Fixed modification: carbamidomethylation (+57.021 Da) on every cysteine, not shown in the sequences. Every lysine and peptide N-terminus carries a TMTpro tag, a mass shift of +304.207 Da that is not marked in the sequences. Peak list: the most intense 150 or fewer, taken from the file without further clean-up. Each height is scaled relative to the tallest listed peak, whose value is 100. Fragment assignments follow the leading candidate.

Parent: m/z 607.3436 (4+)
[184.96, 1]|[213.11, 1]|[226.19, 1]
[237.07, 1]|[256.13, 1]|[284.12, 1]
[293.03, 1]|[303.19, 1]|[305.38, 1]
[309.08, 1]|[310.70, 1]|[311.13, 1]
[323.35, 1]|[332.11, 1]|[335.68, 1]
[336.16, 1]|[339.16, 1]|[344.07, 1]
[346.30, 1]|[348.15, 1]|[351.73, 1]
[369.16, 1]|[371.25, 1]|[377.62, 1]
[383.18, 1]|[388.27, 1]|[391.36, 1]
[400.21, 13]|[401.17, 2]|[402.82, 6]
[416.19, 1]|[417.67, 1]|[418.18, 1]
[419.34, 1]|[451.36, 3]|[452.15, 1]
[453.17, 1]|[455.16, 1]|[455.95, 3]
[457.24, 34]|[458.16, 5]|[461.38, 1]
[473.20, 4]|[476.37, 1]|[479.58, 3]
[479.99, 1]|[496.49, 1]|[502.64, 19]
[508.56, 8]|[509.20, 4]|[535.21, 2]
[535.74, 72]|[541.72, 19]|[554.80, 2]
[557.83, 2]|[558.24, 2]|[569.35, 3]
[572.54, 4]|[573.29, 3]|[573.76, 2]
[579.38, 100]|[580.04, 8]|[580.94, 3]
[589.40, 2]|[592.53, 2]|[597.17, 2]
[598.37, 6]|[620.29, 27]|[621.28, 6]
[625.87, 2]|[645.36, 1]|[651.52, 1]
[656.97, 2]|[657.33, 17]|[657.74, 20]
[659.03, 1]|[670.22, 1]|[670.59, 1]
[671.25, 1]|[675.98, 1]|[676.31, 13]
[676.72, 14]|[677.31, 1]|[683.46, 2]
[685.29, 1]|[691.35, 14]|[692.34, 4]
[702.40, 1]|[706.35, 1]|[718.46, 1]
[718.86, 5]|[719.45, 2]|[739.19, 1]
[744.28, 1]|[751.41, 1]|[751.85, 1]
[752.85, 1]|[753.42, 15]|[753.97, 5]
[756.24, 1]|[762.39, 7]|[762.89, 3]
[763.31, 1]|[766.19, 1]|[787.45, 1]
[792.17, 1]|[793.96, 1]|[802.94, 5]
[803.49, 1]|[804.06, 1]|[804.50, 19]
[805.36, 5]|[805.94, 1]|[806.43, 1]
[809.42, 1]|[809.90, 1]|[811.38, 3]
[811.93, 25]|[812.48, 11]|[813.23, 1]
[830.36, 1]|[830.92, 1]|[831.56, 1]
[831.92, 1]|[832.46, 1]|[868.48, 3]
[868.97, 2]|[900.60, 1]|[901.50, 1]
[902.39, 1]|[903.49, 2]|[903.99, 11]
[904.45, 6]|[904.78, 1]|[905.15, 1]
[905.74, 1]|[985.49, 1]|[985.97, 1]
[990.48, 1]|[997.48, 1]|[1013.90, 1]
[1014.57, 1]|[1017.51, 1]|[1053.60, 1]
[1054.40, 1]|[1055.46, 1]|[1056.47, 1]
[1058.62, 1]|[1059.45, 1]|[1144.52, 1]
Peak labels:
  400.21 y3
  401.17 y3 iso1
  402.82 y7^2+
  457.24 y4
  458.16 y4 iso1
  569.35 b5^2+
  620.29 y5
  621.28 y5 iso1
  625.87 b6^2+
  691.35 y6
  692.34 y6 iso1
  718.86 b8^2+
  753.42 b9-H2O^2+
  762.39 b9^2+
  802.94 b10-H2O^2+
  804.50 y7
  805.36 y7 iso1
  811.93 b10^2+
  868.48 b11^2+
  903.49 y8
  903.99 b12^2+
Matches:
1) GKDIDLDASVIAYGPQR (confidence 99%)
Mods: only the fixed ones
Cleavages seen: 9 of 16
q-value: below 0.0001
Order taken from the database: G1-D5, D7-A8, P15-R17

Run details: The analysed material came from Streptomyces formicae. Sample conditions: material: whole-cell biomass; medium: SFM agar; time: 5 days growth. Digestion protease: trypsin. Measured on Orbitrap Eclipse (CID). Expect fragment mass errors of up to 0.5 m/z.